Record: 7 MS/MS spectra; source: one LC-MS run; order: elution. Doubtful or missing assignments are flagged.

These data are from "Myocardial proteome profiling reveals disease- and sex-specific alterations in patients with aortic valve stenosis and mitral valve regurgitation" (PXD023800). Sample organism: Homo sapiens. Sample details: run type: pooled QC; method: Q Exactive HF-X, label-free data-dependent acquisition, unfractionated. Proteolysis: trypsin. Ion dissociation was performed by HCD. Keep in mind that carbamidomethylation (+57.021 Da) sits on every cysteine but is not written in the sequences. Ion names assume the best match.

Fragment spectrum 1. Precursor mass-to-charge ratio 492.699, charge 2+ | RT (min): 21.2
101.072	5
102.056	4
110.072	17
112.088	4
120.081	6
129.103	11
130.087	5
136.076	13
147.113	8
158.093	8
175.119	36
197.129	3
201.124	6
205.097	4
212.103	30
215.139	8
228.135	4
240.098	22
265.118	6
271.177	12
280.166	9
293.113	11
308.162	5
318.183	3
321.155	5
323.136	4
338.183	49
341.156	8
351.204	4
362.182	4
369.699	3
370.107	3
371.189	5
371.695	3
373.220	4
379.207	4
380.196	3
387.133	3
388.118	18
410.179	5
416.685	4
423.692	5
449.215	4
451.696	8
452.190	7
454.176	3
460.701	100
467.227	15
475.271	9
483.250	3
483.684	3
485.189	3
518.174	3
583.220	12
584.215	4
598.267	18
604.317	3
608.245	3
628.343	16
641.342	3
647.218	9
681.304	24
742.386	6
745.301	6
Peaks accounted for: 175.12 is y1 +R | 338.18 is y2 +Y | 467.23 is y3 +E | 598.27 is y4 +M | 745.30 is y5 +M(+15.99) | 240.10 is b2 +QE(-18.01) | 387.13 is b3 +M(+15.99) | 518.17 is b4 +M | 647.22 is b5 +E | 158.09 is y1-NH3 | 321.16 is y2-NH3 | 449.22 is y3-H2O | 681.30 is y5-CH4SO | 323.14 is b3-CH4SO | 370.11 is b3-NH3 | 454.18 is b4-CH4SO | 583.22 is b5-CH4SO | 101.07 is a1 | 212.10 is a2 | 460.70 is p-CH4SO++ | 102.06 is imm E | 112.09 is imm R-NH3 | 136.08 is imm Y
Peptide candidates:
1) QE(-18.01)M(+15.99)MEYR (prob. 90%)
Bonds covered: 5 of 6 | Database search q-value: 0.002 | Organism: Homo sapiens | Observed mass: 983.383 Da | Order taken from the database: Q1-E2

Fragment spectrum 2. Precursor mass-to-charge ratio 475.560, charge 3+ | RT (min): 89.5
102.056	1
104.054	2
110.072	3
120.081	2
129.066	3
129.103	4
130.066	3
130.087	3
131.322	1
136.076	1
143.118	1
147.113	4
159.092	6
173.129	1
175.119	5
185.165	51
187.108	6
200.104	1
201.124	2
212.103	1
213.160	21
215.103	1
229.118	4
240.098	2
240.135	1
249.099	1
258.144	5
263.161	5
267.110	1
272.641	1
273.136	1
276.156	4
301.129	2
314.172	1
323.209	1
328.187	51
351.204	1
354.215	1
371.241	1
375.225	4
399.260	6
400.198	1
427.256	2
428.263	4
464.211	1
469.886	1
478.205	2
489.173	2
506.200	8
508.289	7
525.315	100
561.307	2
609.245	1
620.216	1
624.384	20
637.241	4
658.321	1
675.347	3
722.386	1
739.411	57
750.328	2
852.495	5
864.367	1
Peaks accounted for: 147.11 is y1 +K | 276.16 is y2 +E | 375.23 is y3 +V | 561.31 is y4 +W | 675.35 is y5 +N | 506.20 is b4 | 637.24 is b5 +M | 750.33 is b6 +I | 864.37 is b7 +N | 129.10 is y1-H2O | 130.09 is y1-NH3 | 258.14 is y2-H2O | 272.64 is y4-NH3++ | 658.32 is y5-NH3 | 240.10 is b2-H2O | 489.17 is b4-NH3 | 620.22 is b5-NH3 | 102.06 is a1 | 478.21 is a4 | 609.25 is a5 | 469.89 is p-NH3+++ | 104.05 is imm M | 110.07 is imm H | 159.09 is imm W
Peptide candidates:
1) EQE(-18.01)HMINWVEK (prob. 20%)
2) E(-18.01)QEHMINWVEK (prob. 20%)
Same sequence; the site is what is uncertain.
Observed mass: 1423.658 Da

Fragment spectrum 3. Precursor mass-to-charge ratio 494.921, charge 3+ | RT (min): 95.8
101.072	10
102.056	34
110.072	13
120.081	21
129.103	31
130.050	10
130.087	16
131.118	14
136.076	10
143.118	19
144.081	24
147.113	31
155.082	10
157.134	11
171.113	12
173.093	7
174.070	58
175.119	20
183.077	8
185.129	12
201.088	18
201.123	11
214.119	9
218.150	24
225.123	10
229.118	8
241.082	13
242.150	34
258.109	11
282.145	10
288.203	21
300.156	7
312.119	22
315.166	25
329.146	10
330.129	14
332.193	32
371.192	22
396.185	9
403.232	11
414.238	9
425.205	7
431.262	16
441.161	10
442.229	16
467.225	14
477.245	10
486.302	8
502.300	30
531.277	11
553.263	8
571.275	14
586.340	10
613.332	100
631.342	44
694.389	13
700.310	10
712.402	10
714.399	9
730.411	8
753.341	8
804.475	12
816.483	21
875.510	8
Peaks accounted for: no assignments
Peptide candidates: no peptide assigned
Observed mass: 1481.741 Da

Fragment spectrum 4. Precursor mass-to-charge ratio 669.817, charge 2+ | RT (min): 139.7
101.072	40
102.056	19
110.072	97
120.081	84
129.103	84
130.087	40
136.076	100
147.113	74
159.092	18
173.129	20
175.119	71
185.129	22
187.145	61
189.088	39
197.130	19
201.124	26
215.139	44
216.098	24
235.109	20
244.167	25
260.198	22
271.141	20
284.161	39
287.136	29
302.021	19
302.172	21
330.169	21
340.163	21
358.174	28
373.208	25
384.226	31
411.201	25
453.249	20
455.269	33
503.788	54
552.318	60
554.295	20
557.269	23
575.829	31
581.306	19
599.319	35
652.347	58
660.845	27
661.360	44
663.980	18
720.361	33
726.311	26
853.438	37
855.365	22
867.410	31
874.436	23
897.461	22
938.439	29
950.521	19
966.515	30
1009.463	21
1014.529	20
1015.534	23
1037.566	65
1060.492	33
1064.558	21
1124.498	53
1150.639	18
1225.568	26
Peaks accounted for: 147.11 is y1 +K | 260.20 is y2 +L | 720.36 is y6 | 867.41 is y7 +M(+15.99) | 938.44 is y8 +A | 1009.46 is y9 +A | 1124.50 is y10 +D | 1225.57 is y11 +T | 215.14 is b2 +IT | 330.17 is b3 +D | 129.10 is y1-H2O | 130.09 is y1-NH3 | 874.44 is y8-CH4SO | 197.13 is b2-H2O | 187.15 is a2 | 302.17 is a3 | 102.06 is imm E
Peptide candidates:
1) ITDAAM(+15.99)MAEELK (prob. 95%)
Bonds covered: 8 of 11 | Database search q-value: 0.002 | Observed mass: 1337.619 Da | Order taken from the database: M7-E10

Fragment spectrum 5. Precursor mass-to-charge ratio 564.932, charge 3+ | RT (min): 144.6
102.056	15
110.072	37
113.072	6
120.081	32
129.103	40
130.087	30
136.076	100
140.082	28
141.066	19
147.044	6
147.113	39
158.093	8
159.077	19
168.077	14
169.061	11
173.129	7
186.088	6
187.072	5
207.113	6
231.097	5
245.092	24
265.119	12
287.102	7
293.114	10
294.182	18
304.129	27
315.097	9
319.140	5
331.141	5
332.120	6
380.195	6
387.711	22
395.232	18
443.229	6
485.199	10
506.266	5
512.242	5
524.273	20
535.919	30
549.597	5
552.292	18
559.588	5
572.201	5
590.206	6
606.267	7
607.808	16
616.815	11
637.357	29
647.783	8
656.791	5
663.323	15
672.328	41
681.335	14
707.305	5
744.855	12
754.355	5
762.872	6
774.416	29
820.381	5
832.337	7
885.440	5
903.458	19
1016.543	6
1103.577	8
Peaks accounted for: 147.11 is y1 +K | 294.18 is y2 +F | 395.23 is y3 +T | 524.27 is y4 +E | 637.36 is y5 +L | 774.42 is y6 +H | 387.71 is y6++ | 903.46 is y7 +E | 1016.54 is y8 +L | 1103.58 is y9 +S | 552.29 is y9++ | 616.82 is y10++ +E | 681.34 is y11++ +E | 762.87 is y12++ +Y | 169.06 is b2 +N(-17.03)A | 590.21 is b5 +YEE | 129.10 is y1-H2O | 130.09 is y1-NH3 | 506.27 is y4-H2O | 885.44 is y7-H2O | 443.23 is y7-H2O++ | 607.81 is y10-H2O++ | 672.33 is y11-H2O++ | 754.36 is y12-NH3++ | 315.10 is b3-NH3 | 572.20 is b5-H2O | 141.07 is a2 | 304.13 is a3 | 231.10 is internal ET | 265.12 is internal YE-CO | 293.11 is internal YE | 380.20 is internal LEH | 102.06 is imm E | 110.07 is imm H | 120.08 is imm F | 136.08 is imm Y
Peptide candidates:
1) N(-17.03)AYEESLEHLETFK (prob. 50%)
Observed mass: 1691.774 Da

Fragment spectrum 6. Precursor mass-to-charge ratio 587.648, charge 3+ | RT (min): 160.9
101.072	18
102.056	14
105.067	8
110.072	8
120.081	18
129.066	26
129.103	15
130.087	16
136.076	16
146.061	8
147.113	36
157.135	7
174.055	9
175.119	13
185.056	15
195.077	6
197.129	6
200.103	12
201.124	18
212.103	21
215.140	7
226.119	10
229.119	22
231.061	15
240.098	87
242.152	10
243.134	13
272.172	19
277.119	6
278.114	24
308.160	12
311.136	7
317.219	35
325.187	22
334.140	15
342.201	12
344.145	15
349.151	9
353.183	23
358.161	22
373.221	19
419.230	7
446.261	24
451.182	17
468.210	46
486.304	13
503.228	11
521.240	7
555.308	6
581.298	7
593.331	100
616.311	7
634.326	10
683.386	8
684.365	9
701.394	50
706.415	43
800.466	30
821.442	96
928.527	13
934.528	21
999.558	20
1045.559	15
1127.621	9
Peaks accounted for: 175.12 is y1 +R | 272.17 is y2 +P | 373.22 is y3 +T | 486.30 is y4 +L | 701.39 is y6 +NT | 800.47 is y7 +V | 928.53 is y8 +Q | 999.56 is y9 +A | 1127.62 is y10 +Q | 278.11 is b2 +SW(+3.99) | 349.15 is b3 +A | 521.24 is b5 +TA | 634.33 is b6 +I | 683.39 is y6-H2O | 684.37 is y6-NH3 | 555.31 is y10-H2O++ | 503.23 is b5-H2O | 616.31 is b6-H2O | 101.07 is imm Q
Peptide candidates:
1) SW(+3.99)ATAIQAQVNTLTPR (prob. 90%)
Bonds covered: 12 of 15 | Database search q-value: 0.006 | Organism: Homo sapiens | Observed mass: 1759.922 Da | Order taken from the database: S1-W2, T4-A5, N11-T12

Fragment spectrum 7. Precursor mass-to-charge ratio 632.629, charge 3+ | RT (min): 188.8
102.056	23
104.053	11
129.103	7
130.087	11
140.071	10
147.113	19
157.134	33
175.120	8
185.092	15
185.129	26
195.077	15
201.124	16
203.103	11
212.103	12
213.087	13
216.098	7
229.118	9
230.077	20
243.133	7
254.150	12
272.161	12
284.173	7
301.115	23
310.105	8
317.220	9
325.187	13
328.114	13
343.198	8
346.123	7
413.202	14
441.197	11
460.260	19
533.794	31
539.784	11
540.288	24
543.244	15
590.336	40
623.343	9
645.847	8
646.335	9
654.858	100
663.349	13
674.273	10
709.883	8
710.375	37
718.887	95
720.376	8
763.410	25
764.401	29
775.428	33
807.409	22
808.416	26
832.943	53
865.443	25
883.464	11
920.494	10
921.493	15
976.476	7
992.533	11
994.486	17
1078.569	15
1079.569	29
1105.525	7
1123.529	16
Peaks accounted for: 147.11 is y1 +K | 317.22 is y3 +GL | 663.35 is y5 +W(+31.99)Q | 764.40 is y6 +T | 865.44 is y7 +T | 994.49 is y8 +E | 1123.53 is y9 +E | 230.08 is b2 +ND | 301.12 is b3 +A | 543.24 is b5 +LE | 129.10 is y1-H2O | 130.09 is y1-NH3 | 976.48 is y8-H2O | 1105.53 is y9-H2O | 102.06 is imm E | 104.05 is imm M
Peptide candidates:
1) NDALEMVEETTW(+31.99)QGLK (prob. 85%)
Bonds covered: 10 of 15 | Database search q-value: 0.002 | Organism: Homo sapiens | Observed mass: 1894.865 Da | Order taken from the database: N1-D2, L4-E5, M6-V7, W12-Q13, G14-L15